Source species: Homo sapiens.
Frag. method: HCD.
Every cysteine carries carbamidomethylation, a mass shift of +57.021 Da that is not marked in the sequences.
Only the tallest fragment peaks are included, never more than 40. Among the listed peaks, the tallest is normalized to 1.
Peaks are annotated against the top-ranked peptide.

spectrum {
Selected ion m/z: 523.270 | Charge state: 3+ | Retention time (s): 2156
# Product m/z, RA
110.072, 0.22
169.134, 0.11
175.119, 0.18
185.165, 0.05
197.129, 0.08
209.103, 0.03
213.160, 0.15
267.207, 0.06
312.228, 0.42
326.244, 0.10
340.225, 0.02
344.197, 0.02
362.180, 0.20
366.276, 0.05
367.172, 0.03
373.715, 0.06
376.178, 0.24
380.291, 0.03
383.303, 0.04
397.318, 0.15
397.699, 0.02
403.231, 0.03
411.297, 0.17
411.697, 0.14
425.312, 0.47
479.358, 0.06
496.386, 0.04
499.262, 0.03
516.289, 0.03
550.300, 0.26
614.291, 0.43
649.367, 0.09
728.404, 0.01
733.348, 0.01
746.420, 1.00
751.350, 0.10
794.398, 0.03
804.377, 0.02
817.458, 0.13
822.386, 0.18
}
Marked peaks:
175.12 → y(1) +R
403.23 → y(3) +LD
550.30 → y(4) +F
649.37 → y(5) +V
746.42 → y(6) +P
373.72 → y(6)++
817.46 → y(7) +A
499.26 → b(4)
614.29 → b(5) +D
751.35 → b(6) +H
376.18 → b(6)++
822.39 → b(7) +A
411.70 → b(7)++
728.40 → y(6)-H2O
367.17 → b(6)-H2O++
804.38 → b(7)-H2O
169.13 → int(PV-CO)
197.13 → int(PV)
209.10 → int(HA)
344.20 → int(PVF)
110.07 → immonium H
Likeliest peptide: RDINDHAPVFLDR
Est. probability: 0.99
Modifications: none; Molecular formula: C68H106N22O21; Intensity explained: 62%; Bond coverage: 8 of 12; Protein: Protocadherin beta-7 (PCDHB7, Q9Y5E2); Protein positions: 124-136; Species: Homo sapiens; Order not shown by the fragments: R1-N4, L11-D12